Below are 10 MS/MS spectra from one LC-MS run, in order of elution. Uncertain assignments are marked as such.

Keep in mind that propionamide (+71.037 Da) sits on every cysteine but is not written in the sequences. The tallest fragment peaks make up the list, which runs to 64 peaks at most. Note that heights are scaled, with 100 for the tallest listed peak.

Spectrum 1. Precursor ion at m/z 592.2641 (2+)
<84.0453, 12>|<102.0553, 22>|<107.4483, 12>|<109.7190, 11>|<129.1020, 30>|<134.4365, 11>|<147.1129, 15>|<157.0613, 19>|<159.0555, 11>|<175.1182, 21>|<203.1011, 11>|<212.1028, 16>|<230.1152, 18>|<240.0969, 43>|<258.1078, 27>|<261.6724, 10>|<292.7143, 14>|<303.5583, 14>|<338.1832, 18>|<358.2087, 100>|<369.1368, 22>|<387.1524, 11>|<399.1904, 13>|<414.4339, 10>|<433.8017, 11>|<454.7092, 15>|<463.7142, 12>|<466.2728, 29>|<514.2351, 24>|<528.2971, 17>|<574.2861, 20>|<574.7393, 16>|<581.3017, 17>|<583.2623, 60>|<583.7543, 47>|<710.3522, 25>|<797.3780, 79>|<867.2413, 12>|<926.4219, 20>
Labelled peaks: y1 +R = 175.1182; y2 +Y = 338.1832; y3 +K = 466.2728; y4 +D = 581.3017; y5 +E = 710.3522; y6 +S = 797.3780; y6++ = 399.1904; y7 +E = 926.4219; y7++ = 463.7142; y8++ +T = 514.2351; b1 +[Formyl]-Q = 157.0613; b2 +T = 258.1078; b3 +E = 387.1524; y7-H2O++ = 454.7092; b2-H2O = 240.0969; b3-H2O = 369.1368; a2 = 230.1152; prec-H2O++ = 583.2623; prec-NH3++ = 583.7543; Imm-E-H2O = 84.0453; Imm-E = 102.0553
What it could be: {"[Formyl]-QTESEDKYR": 0.90}

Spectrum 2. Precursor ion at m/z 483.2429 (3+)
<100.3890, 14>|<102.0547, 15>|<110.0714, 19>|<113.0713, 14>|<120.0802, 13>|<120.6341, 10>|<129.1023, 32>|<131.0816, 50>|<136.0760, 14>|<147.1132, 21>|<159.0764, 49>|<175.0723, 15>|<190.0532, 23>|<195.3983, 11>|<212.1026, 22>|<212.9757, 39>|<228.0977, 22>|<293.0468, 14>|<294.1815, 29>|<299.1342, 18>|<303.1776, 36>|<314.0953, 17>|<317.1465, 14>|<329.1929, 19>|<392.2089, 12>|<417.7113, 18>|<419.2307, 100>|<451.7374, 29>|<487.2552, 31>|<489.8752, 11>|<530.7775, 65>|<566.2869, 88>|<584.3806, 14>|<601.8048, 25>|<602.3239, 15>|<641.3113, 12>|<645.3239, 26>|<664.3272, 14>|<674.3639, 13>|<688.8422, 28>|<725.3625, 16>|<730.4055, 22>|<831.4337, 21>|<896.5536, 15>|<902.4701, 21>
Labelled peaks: y1 +K = 147.1132; y9++ = 566.2869; y10++ +A = 601.8048; y11++ +S = 645.3239; b2 +TG = 159.0764; b4 +SA = 317.1465; y1-H2O = 129.1023; b3-H2O = 228.0977; b4-H2O = 299.1342; a2 = 131.0816; Imm-E = 102.0547; Imm-H = 110.0714
What it could be: {"TGSAKEM[Oxidation]HSN[Deamidated]KLK": 0.25}

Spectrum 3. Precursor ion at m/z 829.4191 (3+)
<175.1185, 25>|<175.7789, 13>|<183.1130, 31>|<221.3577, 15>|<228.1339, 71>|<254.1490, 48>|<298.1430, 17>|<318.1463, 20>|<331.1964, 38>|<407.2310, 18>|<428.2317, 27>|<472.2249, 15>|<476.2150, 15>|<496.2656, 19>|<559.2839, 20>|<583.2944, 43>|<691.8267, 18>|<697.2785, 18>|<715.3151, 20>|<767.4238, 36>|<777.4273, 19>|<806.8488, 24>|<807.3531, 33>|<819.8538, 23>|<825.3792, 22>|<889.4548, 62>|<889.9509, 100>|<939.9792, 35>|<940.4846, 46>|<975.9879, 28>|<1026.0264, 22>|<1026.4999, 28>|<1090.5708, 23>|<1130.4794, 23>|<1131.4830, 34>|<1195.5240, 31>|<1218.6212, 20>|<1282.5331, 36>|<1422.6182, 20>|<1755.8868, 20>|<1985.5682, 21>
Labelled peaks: y1 +R = 175.1185; y4 +PSH = 496.2656; y5 +S = 583.2944; y7 +AI = 767.4238; y10 +SHV = 1090.5708; y12 +GA = 1218.6212; y17++ = 889.4548; y18++ +T = 939.9792; y20++ +TA = 1026.0264; b2-H2O = 183.1130; b3-H2O = 254.1490; internal-PEA = 298.1430; y17++ isotope = 889.9509; y18++ isotope = 940.4846
What it could be: {"LSAYTATPEAVYGASHVAISPSHR at M+1": 0.90}

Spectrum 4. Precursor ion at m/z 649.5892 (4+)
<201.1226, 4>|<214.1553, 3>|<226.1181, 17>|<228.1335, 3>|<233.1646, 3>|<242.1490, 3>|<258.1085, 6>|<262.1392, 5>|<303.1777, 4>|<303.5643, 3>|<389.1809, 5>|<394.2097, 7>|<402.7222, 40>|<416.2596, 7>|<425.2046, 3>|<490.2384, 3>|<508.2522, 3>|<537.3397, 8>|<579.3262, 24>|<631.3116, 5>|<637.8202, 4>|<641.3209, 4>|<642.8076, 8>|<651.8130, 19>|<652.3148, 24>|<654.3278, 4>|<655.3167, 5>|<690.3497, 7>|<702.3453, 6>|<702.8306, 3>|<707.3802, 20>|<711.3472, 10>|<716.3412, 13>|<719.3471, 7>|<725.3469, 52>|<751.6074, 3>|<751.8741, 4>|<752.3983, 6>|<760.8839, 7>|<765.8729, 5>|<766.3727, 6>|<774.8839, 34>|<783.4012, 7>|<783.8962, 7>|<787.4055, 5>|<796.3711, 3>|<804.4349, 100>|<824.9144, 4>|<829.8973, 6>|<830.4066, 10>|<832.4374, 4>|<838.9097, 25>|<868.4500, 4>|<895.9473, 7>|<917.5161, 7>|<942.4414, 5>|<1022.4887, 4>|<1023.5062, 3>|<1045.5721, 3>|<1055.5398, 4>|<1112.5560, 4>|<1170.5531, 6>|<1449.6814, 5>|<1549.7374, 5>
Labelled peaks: y2 +QR = 303.1777; y3 +I = 416.2596; y4 +Y = 579.3262; y5 +Q = 707.3802; y6 +P = 804.4349; y6++ = 402.7222; y7 +L = 917.5161; y8 +Q = 1045.5721; b2 +EQ = 258.1085; b4 +LH = 508.2522; b5 +F = 655.3167; b7 +GR = 868.4500; b11++ = 651.8130; b12 +F = 1449.6814; b12++ = 725.3469; b13++ +V = 774.8839; b14++ +Q = 838.9097; y5-NH3 = 690.3497; y6-NH3 = 787.4055; y6-NH3++ = 394.2097; b4-H2O = 490.2384; b11-H2O++ = 642.8076; b12-H2O++ = 716.3412; b13-H2O++ = 765.8729; b13-NH3++ = 766.3727; b14-H2O++ = 829.8973; b14-NH3++ = 830.4066; internal-QL-CO = 214.1553; internal-PQ = 226.1181; internal-VQ = 228.1335; internal-QL = 242.1490; internal-PQY = 389.1809; b11++ isotope = 652.3148
What it could be: {"EQLHFGRPSSYFVQLPQYIQR at M+2": 0.99}

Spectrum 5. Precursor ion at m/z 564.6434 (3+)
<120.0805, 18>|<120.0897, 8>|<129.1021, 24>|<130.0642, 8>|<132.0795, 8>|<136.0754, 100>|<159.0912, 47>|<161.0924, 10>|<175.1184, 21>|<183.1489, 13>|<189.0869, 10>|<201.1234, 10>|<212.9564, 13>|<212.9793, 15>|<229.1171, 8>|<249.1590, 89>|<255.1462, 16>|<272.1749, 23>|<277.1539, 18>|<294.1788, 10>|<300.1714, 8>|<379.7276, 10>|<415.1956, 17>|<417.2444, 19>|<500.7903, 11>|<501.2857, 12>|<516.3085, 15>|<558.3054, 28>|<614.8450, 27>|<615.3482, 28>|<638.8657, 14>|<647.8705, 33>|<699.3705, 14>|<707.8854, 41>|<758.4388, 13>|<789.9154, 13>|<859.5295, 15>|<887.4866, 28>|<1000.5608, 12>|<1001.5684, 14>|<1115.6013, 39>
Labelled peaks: y1 +R = 175.1184; y3 +IE = 417.2444; y4 +V = 516.3085; y6 +NK = 758.4388; y6++ = 379.7276; y7 +E = 887.4866; y8 +I = 1000.5608; y8++ = 500.7903; y9 +D = 1115.6013; y9++ = 558.3054; y10++ +L = 614.8450; y11++ +W = 707.8854; b2 +LY = 277.1539; y11-NH3++ = 699.3705; a2 = 249.1590; internal-LD-CO = 201.1234; internal-LD = 229.1171; internal-WL-CO = 272.1749; internal-WL = 300.1714; internal-WLD = 415.1956; Imm-Y = 136.0754; Imm-W = 159.0912; y10++ isotope = 615.3482; y8 isotope = 1001.5684
What it could be: {"LYWLDIENKVIER at M+1": 0.99}

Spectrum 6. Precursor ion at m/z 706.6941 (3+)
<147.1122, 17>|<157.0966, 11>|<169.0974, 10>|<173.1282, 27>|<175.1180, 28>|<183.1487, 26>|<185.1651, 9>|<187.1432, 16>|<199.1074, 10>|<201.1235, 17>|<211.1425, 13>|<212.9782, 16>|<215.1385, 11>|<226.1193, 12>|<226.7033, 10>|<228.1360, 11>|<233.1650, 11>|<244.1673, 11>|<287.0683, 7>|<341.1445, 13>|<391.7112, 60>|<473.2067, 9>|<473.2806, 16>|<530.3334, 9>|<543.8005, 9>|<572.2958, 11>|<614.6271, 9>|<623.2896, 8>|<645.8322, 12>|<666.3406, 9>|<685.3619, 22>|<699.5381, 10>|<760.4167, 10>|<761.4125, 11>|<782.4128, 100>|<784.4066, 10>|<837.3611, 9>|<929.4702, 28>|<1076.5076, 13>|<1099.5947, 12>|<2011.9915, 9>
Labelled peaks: y1 +R = 175.1180; y4 +GIQ = 473.2806; y6 +PD = 685.3619; y7 +P = 782.4128; y7++ = 391.7112; y8 +F = 929.4702; y10 +GL = 1099.5947; b2 +TL = 215.1385; a2 = 187.1432
What it could be: {"TLM[Oxidation]SAEANLAGLFPPDGIQR at M+1": 0.85, "TLM[Oxidation]SAEAN[Deamidated]LAGLFPPDGIQR": 0.05}

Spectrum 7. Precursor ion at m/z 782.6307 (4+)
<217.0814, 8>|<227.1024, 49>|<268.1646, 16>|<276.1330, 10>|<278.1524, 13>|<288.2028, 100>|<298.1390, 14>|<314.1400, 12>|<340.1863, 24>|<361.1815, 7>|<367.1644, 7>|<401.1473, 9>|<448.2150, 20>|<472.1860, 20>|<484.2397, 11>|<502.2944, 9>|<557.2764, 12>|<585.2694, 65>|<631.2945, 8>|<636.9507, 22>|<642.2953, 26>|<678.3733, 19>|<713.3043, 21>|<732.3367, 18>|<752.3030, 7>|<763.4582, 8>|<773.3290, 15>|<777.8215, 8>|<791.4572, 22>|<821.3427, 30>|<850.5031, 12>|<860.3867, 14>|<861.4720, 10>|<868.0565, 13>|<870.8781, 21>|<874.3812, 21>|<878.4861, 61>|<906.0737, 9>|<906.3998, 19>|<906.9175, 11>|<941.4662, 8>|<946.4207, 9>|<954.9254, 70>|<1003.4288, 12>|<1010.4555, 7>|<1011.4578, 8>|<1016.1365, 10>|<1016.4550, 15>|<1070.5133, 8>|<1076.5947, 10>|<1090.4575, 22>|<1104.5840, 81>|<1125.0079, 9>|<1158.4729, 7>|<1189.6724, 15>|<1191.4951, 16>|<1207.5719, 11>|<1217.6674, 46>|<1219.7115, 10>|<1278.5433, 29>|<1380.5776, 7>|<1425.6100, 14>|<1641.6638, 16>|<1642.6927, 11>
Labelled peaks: y3 +ADR = 361.1815; y4 +S = 448.2150; y5 +H = 585.2694; y6 +G = 642.2953; y7 +M = 773.3290; y8 +T = 874.3812; y9 +E = 1003.4288; y10 +S = 1090.4575; y11 +T = 1191.4951; y12 +S = 1278.5433; y13 +F = 1425.6100; y13++ = 713.3043; y14++ +E = 777.8215; y15 +S = 1641.6638; y15++ = 821.3427; y16++ +V = 870.8781; y17++ +A = 906.3998; y18++ +P = 954.9254; y18+++ = 636.9507; y19++ +L = 1011.4578; b5 = 678.3733; b6 +L = 791.4572; b7 +S = 878.4861; b9 +PE = 1104.5840; b10 +L = 1217.6674; y18-NH3++ = 946.4207; b7-NH3 = 861.4720; a6 = 763.4582; a9 = 1076.5947; a10 = 1189.6724; internal-SE = 217.0814; internal-PE = 227.1024; internal-PAV = 268.1646; internal-PEL = 340.1863; internal-PAVSE = 484.2397
What it could be: {"FRLNFLSPELPAVSEFSTSETMGHSADR at M+2": 0.99}

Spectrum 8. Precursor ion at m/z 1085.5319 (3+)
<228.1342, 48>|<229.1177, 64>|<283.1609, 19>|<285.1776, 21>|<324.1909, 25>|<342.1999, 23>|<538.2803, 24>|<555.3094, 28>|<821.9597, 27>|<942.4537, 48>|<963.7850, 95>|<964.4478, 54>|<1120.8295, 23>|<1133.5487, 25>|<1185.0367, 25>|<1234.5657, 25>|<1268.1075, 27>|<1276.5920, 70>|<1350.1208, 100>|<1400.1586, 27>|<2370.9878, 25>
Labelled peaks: y20++ = 1133.5487; y23++ +GND = 1276.5920; y24++ +F = 1350.1208; b2 +EV = 229.1177; b3 +L = 342.1999; b5 +NV = 555.3094; b3-H2O = 324.1909; b5-NH3 = 538.2803; internal-LN = 228.1342
What it could be: {"EVLNVFGNDYDTEDGTGVRDYIHVVDLAK at M+1": 0.60}

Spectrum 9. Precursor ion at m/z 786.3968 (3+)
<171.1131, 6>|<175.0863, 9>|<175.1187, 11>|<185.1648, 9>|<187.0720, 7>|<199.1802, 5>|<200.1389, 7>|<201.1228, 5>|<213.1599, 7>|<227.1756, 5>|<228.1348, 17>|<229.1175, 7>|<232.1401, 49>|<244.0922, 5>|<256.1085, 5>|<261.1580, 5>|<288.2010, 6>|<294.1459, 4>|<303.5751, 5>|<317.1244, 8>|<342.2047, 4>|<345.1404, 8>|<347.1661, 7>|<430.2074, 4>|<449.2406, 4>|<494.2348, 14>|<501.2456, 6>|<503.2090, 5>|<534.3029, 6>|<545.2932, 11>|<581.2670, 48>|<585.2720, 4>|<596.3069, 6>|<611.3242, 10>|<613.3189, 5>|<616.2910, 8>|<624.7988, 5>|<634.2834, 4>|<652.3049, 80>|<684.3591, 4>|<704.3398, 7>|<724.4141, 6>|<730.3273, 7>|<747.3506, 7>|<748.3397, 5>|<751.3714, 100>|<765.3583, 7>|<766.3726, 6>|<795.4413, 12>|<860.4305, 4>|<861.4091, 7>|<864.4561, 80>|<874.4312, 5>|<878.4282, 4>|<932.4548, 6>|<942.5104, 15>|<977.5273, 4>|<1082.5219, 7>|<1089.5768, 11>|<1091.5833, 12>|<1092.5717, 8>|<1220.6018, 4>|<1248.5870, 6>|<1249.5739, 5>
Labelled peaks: y1 +R = 175.1187; y2 +G = 232.1401; y3 +D = 347.1661; y4 +F = 494.2348; y5 +S = 581.2670; y6 +A = 652.3049; y7 +V = 751.3714; y8 +I = 864.4561; y10 +NI = 1091.5833; b2 +LN = 228.1348; b3 +W[Oxidation] = 430.2074; b4 +A = 501.2456; b6 +TY = 765.3583; b5-NH3 = 585.2720; b6-H2O = 747.3506; b7-H2O = 860.4305; b7-NH3 = 861.4091; b8-NH3 = 932.4548; b11-H2O = 1248.5870; b11-NH3 = 1249.5739; a2 = 200.1389; internal-VA = 171.1131; internal-IV-CO = 185.1648; internal-II-CO = 199.1802; internal-IV = 213.1599; internal-II = 227.1756; internal-EN = 244.0922; internal-NW[Oxidation] = 317.1244; internal-TEN = 345.1404; internal-ATYL = 449.2406
What it could be: {"LNW[Oxidation]ATYLASTENIIVASFDGR": 0.90}

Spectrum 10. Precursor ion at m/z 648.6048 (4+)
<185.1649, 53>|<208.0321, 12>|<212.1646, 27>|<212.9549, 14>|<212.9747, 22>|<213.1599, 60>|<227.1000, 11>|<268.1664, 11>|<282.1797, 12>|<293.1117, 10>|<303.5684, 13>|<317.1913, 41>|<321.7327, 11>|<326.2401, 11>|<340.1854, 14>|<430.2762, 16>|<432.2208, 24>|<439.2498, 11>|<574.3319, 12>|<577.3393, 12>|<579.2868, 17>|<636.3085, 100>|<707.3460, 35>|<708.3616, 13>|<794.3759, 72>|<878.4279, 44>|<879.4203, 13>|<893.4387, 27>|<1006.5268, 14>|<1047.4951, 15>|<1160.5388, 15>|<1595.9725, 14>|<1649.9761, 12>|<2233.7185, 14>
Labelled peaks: y3 +AAR = 317.1913; y4 +D = 432.2208; y5 +F = 579.2868; y6 +G = 636.3085; y7 +A = 707.3460; y8 +S = 794.3759; y9 +V = 893.4387; y10 +L = 1006.5268; b2 +LV = 213.1599; b3 +L = 326.2401; a2 = 185.1649; internal-PE = 227.1000; internal-PVA = 268.1664; internal-YE = 293.1117; internal-PEL = 340.1854
What it could be: {"LVLPVAYEFNPELVLVSAGFDAAR at M+1": 0.90}

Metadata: Sample origin: Bos taurus. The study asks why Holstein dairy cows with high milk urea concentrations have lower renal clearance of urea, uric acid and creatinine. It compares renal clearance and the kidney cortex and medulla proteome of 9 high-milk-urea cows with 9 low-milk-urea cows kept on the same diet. Sample details: strain: German Holstein; material: kidney cortex and medulla; medium: total mixed ration, 15% crude protein. The proteins were cleaved with trypsin. What were the spectra measured on? Q Exactive HF.